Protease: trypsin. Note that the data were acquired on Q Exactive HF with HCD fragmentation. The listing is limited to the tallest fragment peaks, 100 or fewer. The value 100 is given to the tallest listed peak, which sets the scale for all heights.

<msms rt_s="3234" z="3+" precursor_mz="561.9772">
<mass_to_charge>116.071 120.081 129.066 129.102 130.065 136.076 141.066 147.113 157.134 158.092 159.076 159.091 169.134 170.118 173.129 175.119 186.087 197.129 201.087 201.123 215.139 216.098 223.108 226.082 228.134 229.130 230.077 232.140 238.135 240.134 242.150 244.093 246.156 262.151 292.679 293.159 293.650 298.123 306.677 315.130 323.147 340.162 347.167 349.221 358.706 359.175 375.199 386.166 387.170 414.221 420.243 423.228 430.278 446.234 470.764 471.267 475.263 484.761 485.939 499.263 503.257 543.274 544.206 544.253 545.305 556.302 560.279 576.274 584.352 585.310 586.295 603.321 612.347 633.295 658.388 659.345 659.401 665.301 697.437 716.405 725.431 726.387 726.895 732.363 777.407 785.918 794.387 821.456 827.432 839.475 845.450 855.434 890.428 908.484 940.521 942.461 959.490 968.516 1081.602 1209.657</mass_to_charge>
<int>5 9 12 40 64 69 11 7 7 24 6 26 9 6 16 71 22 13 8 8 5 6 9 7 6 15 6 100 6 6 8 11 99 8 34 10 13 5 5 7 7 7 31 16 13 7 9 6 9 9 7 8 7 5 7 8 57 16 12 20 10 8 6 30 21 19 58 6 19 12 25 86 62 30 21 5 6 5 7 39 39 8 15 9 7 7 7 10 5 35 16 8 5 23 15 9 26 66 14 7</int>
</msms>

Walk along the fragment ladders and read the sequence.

Given a precursor m/z of 561.9772 and a charge of 3+, the neutral mass equals 1682.910 Da.

y ions read from the C-terminal end; the starting point is water plus a proton (19.018):
y1 175.119: +156.101 = R
y2 232.140: +57.021 = G
y3 347.167: +115.027 = D
y4 475.263: +128.096 = K
y5 603.321: +128.058 = Q
y6 716.405: +113.084 = L/I
y7 845.450: +129.045 = E
y8 959.490: +114.040 = N
Beyond the last y ion, up to the whole peptide (MH+): 724.43 = a stretch of undetermined residues

Beginning at a proton (1.007), read the b ions from the N-terminus:
b 499.263: +498.256 = a stretch of undetermined residues
b 612.347: +113.084 = L/I
b 725.431: +113.084 = L/I
b 839.475: +114.044 = N
b 968.516: +129.041 = E
b 1081.602: +113.086 = L/I
b 1209.657: +128.055 = Q

What the steps support is (498.256 Da)LLNELQKDGR; they leave the rest open. Read L as L or I.

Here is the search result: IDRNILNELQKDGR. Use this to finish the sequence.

498.256 Da is IDRN, whose residues add up to 498.255.
The whole peptide comes to 1682.906 Da, against 1682.910 measured.

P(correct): 99%
Identified fragments: 175.119 = y1, 232.140 = y2, 347.167 = y3, 475.263 = y4, 238.135 = y4++, 603.321 = y5, 716.405 = y6, 358.706 = y6++, 845.450 = y7, 423.228 = y7++, 959.490 = y8, 485.939 = y12+++, 785.918 = y13++, 499.263 = b4, 612.347 = b5, 306.677 = b5++, 725.431 = b6, 839.475 = b7, 420.243 = b7++, 968.516 = b8, 484.761 = b8++, 1081.602 = b9, 1209.657 = b10, 726.895 = b12++, 158.092 = y1-NH3, 229.130 = y4-H2O++, 585.310 = y5-H2O, 586.295 = y5-NH3, 293.159 = y5-H2O++, 293.650 = y5-NH3++, 827.432 = y7-H2O, 414.221 = y7-H2O++, 942.461 = y8-NH3, 777.407 = y13-NH3++, 821.456 = b7-H2O, 201.123 = a2, 471.267 = a4, 584.352 = a5, 697.437 = a6, 940.521 = a8, 556.302 = precursor-NH3+++, 216.098 = NE-CO internal, 226.082 = NE-H2O internal, 228.134 = NI internal, 242.150 = LQ internal, 244.093 = NE internal